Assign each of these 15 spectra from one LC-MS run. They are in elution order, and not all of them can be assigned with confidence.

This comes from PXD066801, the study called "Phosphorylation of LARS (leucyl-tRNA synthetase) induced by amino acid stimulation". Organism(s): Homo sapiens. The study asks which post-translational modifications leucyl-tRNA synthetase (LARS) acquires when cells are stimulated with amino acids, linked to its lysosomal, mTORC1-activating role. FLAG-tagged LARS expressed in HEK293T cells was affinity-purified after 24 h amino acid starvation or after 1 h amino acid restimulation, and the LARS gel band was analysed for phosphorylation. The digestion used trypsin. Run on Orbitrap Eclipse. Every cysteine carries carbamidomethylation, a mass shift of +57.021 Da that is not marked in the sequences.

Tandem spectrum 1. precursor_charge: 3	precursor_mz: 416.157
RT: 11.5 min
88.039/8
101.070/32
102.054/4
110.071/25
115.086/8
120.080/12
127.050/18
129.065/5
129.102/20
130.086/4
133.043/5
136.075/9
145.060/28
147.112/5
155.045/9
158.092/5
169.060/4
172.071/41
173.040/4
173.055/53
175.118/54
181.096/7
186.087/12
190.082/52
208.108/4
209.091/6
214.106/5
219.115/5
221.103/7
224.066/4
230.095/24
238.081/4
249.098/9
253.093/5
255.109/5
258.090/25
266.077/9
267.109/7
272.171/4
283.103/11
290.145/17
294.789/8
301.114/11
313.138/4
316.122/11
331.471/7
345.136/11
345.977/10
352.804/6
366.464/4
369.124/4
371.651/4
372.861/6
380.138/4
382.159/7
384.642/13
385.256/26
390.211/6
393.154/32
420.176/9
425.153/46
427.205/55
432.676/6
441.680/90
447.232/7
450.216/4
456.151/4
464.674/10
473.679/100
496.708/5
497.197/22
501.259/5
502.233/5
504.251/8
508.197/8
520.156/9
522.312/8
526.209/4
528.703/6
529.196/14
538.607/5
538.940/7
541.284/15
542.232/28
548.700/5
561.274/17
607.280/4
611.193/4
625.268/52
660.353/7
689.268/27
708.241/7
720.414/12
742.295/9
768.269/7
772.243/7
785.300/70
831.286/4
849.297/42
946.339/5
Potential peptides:
  DGQPCM[Oxidation]DHDR (confidence 99%)
PTMs: oxidation on M6
Explained intensity: 58%
Organism: Homo sapiens
Observed mass: 1245.449 Da
Peak assignments:
- 473.679: y7^2+
- 441.680: y7-64^2+
- 785.300: y6-64
- 427.205: y3
- 175.118: y1
- 173.055: b2
- 625.268: y5-64
- 425.153: y6^2+
- 849.297: y6
- 393.154: y6-64^2+
- 101.070: imm Q
- 145.060: a2
- 542.232: y4
- 689.268: y5
- 110.071: imm H
- 290.145: y2
- 529.196: y8-17^2+
- 283.103: b3-18
- 345.136: y5^2+
- 316.122: y7^3+
- 301.114: b3
- 464.674: y7-18^2+
- 520.156: internal PCM[Oxidation]D
- 155.045: b2-18
- 88.039: a1
- 772.243: internal PCM[Oxidation]DHD
- 528.703: y8-18^2+
- 158.092: y1-17
- 214.106: y3^2+
- 133.043: imm C(cam)
- 831.286: y6-18
- 313.138: y5-64^2+

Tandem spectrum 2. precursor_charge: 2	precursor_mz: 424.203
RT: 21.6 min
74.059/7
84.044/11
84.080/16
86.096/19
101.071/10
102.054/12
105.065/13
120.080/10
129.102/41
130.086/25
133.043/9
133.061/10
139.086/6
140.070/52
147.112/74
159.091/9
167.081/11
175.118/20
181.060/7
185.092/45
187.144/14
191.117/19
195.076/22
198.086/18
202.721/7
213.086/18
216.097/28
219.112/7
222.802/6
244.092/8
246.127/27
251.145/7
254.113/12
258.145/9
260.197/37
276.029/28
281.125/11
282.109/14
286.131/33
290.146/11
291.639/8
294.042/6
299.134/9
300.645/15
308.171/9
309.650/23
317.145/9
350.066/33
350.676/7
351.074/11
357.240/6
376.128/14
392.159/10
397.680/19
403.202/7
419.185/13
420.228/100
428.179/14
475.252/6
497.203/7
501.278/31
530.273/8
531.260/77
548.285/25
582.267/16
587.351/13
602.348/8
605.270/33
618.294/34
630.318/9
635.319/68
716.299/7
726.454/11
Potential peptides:
  [Gln->pyro-Glu]-QTSQCLK (confidence 99%)
PTMs: cyclisation to pyroglutamate on the N-terminus
Explained intensity: 56%
Organism: Homo sapiens
Observed mass: 846.391 Da
Peak assignments:
- 420.228: y3
- 531.260: y4-17
- 147.112: y1
- 635.319: y5
- 185.092: a2
- 129.102: y1-18
- 260.197: y2
- 618.294: y5-17
- 216.097: internal SQ
- 130.086: y1-17
- 548.285: y4
- 309.650: y5-17^2+
- 195.076: b2-18
- 86.096: imm L/I
- 198.086: internal SQ-18
- 213.086: b2
- 84.080: imm K-17
- 428.179: b4
- 376.128: internal SQC
- 282.109: b3-18
- 84.044: a1
- 101.071: imm Q
- 317.145: internal TSQ
- 133.043: imm C(cam)
- 299.134: internal TSQ-18
- 530.273: y4-18
- 403.202: y3-17
- 74.059: imm T

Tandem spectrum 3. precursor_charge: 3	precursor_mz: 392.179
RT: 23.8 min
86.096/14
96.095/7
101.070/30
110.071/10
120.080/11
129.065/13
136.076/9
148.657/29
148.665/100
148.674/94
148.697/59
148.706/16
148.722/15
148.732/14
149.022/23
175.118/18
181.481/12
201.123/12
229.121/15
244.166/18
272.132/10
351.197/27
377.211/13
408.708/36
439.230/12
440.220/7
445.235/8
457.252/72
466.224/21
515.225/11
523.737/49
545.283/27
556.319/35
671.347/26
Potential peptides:
  GADDDRPSWR (confidence 99%)
PTMs: none
Explained intensity: 27%
Organism: Homo sapiens
Observed mass: 1173.515 Da
Peak assignments:
- 523.737: y8^2+
- 408.708: y6^2+
- 101.070: a2
- 351.197: y5^2+
- 545.283: y4
- 466.224: y7^2+
- 175.118: y1
- 129.065: b2
- 515.225: y8-17^2+

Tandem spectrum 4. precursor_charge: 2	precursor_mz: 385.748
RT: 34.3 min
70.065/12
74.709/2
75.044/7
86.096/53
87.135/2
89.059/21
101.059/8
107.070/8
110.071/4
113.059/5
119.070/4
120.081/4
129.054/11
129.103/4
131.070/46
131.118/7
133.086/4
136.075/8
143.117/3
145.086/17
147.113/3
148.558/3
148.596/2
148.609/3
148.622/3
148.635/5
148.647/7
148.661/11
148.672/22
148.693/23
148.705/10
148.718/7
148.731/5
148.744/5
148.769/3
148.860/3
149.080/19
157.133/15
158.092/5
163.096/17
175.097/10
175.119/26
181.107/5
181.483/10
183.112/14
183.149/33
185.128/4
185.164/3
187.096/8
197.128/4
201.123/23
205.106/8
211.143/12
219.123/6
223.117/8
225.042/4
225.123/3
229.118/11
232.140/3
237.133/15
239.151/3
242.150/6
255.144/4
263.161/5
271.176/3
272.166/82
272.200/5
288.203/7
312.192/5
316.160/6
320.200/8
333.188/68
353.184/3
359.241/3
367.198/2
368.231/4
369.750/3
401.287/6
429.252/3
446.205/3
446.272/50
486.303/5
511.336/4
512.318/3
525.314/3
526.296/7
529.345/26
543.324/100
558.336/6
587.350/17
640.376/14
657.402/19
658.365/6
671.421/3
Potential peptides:
  VKPSALR (confidence 99%)
PTMs: none
Explained intensity: 34%
Organism: Homo sapiens
Observed mass: 769.481 Da
Peak assignments:
- 543.324: y5
- 272.166: y5^2+
- 86.096: imm L/I
- 446.272: y4
- 175.119: y1
- 70.065: imm P
- 211.143: b2-17
- 288.203: y2
- 526.296: y5-17
- 242.150: b5^2+
- 263.161: y5-18^2+
- 158.092: y1-17
- 671.421: y6
- 525.314: y5-18
- 359.241: y3
- 271.176: y2-17

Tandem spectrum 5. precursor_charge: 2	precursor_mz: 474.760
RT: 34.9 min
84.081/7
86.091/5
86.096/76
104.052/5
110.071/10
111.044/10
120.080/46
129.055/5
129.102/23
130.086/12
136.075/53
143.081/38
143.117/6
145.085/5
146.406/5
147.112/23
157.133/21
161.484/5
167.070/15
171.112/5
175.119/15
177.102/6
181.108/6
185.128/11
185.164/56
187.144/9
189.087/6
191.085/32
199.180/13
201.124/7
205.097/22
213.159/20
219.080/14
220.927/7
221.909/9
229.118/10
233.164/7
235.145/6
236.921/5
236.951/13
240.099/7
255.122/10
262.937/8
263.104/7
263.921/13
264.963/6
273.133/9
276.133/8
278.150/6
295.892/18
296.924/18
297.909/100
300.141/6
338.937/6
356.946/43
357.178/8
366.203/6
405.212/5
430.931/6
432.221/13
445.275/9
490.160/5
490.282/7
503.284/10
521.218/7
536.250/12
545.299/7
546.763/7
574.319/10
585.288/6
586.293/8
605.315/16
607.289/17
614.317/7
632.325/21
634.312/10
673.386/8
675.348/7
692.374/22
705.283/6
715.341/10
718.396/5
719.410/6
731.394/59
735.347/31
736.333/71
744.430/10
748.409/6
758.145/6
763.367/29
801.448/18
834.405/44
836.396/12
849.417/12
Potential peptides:
  FGAVEGAVAK (confidence 90%)
PTMs: none
Explained intensity: 14%
Organism: Homo sapiens
Observed mass: 947.505 Da
Peak assignments:
- 120.080: imm F
- 147.112: y1
- 129.102: y1-18
- 205.097: b2
- 801.448: y9
- 130.086: y1-17
- 574.319: y6
- 744.430: y8
- 445.275: y5
- 673.386: y7
- 276.133: b3
- 84.081: imm K-17
- 201.124: y2-17
- 177.102: a2

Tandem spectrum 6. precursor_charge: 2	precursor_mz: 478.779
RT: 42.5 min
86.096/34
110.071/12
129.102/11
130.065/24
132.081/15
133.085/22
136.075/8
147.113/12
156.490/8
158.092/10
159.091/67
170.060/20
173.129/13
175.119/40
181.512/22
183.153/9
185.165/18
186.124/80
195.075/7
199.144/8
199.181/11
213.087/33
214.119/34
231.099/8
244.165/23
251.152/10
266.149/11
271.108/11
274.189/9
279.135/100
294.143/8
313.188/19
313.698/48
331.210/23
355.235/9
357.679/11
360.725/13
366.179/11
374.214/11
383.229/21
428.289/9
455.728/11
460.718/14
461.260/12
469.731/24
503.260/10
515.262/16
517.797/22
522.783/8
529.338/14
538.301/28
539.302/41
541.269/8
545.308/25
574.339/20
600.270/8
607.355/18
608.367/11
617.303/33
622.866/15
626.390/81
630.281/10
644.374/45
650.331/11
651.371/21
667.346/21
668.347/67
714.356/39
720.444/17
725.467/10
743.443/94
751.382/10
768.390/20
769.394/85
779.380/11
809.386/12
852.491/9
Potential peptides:
  NVVVVDGVR (confidence 99%)
PTMs: none
Explained intensity: 21%
Organism: Homo sapiens
Observed mass: 955.543 Da
Peak assignments:
- 743.443: y7
- 186.124: a2
- 644.374: y6
- 175.119: y1
- 214.119: b2
- 545.308: y5
- 331.210: y3
- 313.188: b3
- 158.092: y1-17
- 274.189: y2
Probable co-eluting peptide: KIHIDLPNEQAR/3 at m/z 478.60, with y3 374.214, y4 503.260, b5 607.355, y5 617.303, y6 714.356, b6 720.444

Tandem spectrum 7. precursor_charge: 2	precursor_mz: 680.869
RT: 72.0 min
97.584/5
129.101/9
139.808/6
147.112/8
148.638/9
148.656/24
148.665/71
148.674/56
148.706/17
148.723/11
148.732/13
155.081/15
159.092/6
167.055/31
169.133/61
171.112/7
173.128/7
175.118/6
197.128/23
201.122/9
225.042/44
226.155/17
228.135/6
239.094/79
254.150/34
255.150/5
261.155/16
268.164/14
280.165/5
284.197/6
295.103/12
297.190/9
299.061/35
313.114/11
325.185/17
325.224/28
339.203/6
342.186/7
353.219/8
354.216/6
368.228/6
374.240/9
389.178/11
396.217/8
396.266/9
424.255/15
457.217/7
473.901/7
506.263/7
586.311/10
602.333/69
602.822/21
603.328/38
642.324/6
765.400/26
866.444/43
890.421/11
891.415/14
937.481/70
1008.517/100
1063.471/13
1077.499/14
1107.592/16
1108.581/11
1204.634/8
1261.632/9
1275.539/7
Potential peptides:
  VGPVAATYPMLNK (confidence 99%)
PTMs: none
Explained intensity: 41%
Organism: Homo sapiens
Observed mass: 1359.723 Da
Peak assignments:
- 1008.517: y9
- 937.481: y8
- 602.333: y5
- 866.444: y7
- 254.150: b3
- 325.224: a4
- 765.400: y6
- 602.822: y11^2+
- 226.155: a3
- 325.185: internal GPVA
- 261.155: y2
- 1107.592: y10
- 424.255: b5
- 268.164: internal PVA
- 129.101: a2
- 374.240: y3
- 147.112: y1
- 1204.634: y11
- 353.219: b4
- 342.186: internal PML
- 339.203: internal PVAA

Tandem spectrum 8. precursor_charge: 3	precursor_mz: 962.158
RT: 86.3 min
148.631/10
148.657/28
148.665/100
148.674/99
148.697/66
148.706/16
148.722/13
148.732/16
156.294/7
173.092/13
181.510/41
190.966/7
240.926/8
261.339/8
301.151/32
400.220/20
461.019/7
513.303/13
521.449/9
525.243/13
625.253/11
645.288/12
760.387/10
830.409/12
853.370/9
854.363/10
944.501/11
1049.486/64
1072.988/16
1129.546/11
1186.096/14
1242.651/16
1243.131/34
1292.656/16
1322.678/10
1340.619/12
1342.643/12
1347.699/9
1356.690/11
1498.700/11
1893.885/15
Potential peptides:
  ATAGVEALQLVDREAKPHMESYNAGVK (confidence 60%)
Observed mass: 2883.452 Da
Peak assignments:
- 1243.131: y22^2+
- 301.151: b4
- 400.220: b5
- 1292.656: y23^2+
- 173.092: b2
- 1342.643: y12-18
- 1356.690: y25^2+
- 1347.699: y25-18^2+

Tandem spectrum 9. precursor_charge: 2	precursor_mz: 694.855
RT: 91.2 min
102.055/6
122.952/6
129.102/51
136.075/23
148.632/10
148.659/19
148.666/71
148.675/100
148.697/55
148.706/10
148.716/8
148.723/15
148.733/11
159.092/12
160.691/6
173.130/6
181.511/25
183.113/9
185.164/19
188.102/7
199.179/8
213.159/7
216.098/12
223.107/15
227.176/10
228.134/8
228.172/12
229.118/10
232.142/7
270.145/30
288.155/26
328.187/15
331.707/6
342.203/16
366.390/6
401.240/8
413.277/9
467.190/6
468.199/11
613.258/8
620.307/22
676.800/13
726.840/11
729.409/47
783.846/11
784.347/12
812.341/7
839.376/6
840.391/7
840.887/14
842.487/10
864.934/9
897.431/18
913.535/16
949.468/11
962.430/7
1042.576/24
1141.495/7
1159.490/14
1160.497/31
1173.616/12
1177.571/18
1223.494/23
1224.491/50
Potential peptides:
  NTMEALPACLLR (confidence 90%)
PTMs: only the fixed ones
Explained intensity: 12%
Organism: Homo sapiens
Observed mass: 1387.695 Da
Peak assignments:
- 729.409: y6
- 1042.576: y9
- 913.535: y8
- 1173.616: y10
- 216.098: b2
- 842.487: y7
- 188.102: a2
- 102.055: imm E

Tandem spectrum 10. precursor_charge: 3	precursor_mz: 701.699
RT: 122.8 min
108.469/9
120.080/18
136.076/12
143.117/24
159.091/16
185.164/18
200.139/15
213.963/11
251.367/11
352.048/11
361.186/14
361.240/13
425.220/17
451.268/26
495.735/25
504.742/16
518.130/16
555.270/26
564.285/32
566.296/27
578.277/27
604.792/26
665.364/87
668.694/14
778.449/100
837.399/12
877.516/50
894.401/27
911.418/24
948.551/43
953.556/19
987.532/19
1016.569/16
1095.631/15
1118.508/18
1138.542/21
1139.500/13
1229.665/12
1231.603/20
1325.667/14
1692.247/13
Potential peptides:
  QSTTHLADGPFAVLVDYIR (confidence 90%)
PTMs: none
Explained intensity: 57%
Organism: Homo sapiens
Observed mass: 2102.075 Da
Peak assignments:
- 778.449: y6
- 665.364: y5
- 877.516: y7
- 948.551: y8
- 566.296: y4
- 894.401: b9-17
- 578.277: b11^2+
- 451.268: y3
- 604.792: b12-18^2+
- 495.735: b10-18^2+
- 911.418: b9
- 120.080: imm F
- 504.742: b10^2+
- 1095.631: y9
- 361.186: b7-18^2+
- 136.076: imm Y

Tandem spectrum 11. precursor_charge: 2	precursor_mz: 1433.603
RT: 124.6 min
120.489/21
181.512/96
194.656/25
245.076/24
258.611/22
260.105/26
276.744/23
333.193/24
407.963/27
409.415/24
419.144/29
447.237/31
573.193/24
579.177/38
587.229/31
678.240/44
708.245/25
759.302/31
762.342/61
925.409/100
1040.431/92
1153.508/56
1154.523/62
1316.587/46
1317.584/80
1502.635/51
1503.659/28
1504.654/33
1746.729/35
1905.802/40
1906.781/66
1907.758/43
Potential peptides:
  SSDECVVALCDQWYLDYGEENWK (confidence 99%)
PTMs: only the fixed ones
Explained intensity: 51%
Organism: Homo sapiens
Observed mass: 2865.191 Da
Peak assignments:
- 925.409: y7
- 1040.431: y8
- 762.342: y6
- 1153.508: y9
- 1502.635: y11
- 1316.587: y10
- 678.240: b6
- 1905.802: y14
- 579.177: b5
- 447.237: y3
- 759.302: b7-18
- 419.144: b4
- 260.105: internal CV
- 333.193: y2
- 245.076: internal DE

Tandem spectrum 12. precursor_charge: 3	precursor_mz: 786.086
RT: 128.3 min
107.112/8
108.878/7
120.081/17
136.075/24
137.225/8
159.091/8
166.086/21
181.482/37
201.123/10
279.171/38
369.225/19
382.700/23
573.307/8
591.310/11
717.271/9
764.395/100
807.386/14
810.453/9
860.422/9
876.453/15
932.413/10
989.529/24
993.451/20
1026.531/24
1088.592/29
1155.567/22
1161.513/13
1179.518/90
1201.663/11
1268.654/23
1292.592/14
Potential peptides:
  KDELYLNLVLEYVPETVYR (confidence 90%)
PTMs: none
Explained intensity: 44%
Organism: Homo sapiens
Observed mass: 2355.236 Da
Peak assignments:
- 764.395: y6
- 1088.592: b9
- 136.075: imm Y
- 989.529: b8
- 1026.531: y8
- 382.700: y6^2+
- 1268.654: y10
- 1155.567: y9
- 876.453: b7
- 201.123: internal TV

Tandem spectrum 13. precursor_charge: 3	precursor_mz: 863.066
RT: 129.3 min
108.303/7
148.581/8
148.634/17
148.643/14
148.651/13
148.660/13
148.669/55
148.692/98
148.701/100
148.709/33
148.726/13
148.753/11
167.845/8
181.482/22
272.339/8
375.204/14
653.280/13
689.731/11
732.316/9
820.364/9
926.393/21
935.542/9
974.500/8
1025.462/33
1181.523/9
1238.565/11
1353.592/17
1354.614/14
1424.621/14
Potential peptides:
  NFIMEGGAMVLADGGVVCIDEFDK (confidence 90%)
PTMs: only the fixed ones
Explained intensity: 23%
Organism: Homo sapiens
Observed mass: 2586.176 Da
Peak assignments:
- 1025.462: y8
- 926.393: y7
- 1353.592: y12
- 375.204: b3
- 1424.621: y13
- 653.280: y5
- 1238.565: y11
- 732.316: b7-17
- 820.364: b8

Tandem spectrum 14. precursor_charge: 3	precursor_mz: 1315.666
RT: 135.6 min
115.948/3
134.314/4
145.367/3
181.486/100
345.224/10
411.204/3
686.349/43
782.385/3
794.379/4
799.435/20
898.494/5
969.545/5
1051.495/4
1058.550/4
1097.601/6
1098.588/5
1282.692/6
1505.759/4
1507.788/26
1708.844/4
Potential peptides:
  SPGFGLSLVAETTSGTFLSAELASNPQGQGAAVLPEDLGR (confidence 90%)
PTMs: none
Explained intensity: 51%
Organism: Homo sapiens
Observed mass: 3943.976 Da
Peak assignments:
- 686.349: y6
- 1507.788: y15
- 799.435: y7
- 345.224: y3
- 1097.601: y11
- 1282.692: y13
- 898.494: y8
- 969.545: y9
- 1708.844: y17
- 1058.550: b11
- 1505.759: b16

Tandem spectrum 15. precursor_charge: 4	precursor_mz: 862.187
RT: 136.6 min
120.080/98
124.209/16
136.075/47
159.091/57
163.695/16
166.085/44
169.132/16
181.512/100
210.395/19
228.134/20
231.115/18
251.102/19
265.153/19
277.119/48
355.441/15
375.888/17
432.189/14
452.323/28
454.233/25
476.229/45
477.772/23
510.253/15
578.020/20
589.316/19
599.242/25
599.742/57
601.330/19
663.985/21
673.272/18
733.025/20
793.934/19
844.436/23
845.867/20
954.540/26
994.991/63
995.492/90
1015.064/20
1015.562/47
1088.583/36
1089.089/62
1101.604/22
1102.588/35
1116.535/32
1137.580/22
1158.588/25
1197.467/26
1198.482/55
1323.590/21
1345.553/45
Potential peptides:
  KPLIPFEEFINEPLNEVLEMDKDYTFFK (confidence 60%)
Observed mass: 3444.719 Da
Peak assignments:
- 120.080: imm F
- 995.492: y16^2+ isotope
- 994.991: y16^2+
- 136.075: imm Y
- 1116.535: y18^2+
- 452.323: b4
- 954.540: b8
- 454.233: internal INEP
- 477.772: b8^2+
- 1101.604: b9
- 1323.590: y10